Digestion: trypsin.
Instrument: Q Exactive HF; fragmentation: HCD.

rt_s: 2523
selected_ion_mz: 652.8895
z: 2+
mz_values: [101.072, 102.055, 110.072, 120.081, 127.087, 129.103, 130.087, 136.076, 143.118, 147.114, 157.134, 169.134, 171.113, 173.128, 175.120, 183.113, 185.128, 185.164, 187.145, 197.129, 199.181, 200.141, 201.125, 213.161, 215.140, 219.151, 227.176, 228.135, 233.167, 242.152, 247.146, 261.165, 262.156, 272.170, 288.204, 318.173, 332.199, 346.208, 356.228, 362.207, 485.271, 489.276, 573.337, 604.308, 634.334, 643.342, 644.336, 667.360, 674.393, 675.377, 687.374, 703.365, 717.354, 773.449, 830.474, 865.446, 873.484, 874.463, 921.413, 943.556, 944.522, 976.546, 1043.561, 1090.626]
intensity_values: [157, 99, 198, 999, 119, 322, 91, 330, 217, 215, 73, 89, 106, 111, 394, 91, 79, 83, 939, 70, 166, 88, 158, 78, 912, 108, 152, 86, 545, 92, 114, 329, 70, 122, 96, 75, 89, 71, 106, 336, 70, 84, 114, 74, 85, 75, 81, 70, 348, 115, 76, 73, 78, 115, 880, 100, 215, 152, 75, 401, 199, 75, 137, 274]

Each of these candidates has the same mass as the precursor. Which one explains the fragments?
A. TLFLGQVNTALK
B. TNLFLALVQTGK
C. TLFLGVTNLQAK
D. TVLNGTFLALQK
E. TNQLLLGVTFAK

Candidate C.

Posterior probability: 99%
Assigned peaks: F immonium 120.081; a2 187.145; b2 215.140; y8 830.474; y9 943.556; y6 674.393; b3 362.207; y1-H2O 129.103; y10 1090.626; internal LG-CO 143.118; y1 147.114; y2-NH3 201.125; Q immonium 101.072; y7 773.449; y5 573.337; internal LG 171.113; internal LQ 242.152; y1-NH3 130.087; y2-H2O 200.141; internal NL 228.135; y3 346.208; b2-H2O 197.129
Likely co-fragmented peptide: FLAVGLVDNTVR, charge 2, m/z 652.38; its peaks: y1 175.120; b3 332.199; y4 489.276; y5 604.308; y8 873.484